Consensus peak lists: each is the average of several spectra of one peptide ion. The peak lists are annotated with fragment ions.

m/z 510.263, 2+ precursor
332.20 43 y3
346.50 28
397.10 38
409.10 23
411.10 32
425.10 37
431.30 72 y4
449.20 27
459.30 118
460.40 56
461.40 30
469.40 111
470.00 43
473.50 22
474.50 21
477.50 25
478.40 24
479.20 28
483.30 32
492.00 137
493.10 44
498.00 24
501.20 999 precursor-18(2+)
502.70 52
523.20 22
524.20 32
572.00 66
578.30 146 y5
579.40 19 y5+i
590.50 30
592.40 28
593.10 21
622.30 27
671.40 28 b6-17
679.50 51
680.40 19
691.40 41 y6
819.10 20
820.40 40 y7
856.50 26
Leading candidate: QAEIM[Oxidation]VNAK (prob. 0.99)
Formula: C42H74N12O15S; Intensity explained: 52%; Bonds covered: 5 of 8; Protein's organism: Schizosaccharomyces pombe; Residues whose order the peaks leave open: Q1-A2, N7-K9

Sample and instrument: Organism(s): Schizosaccharomyces pombe. Method used for fragmentation: CID. Expect fragment mass errors of up to 0.5 m/z.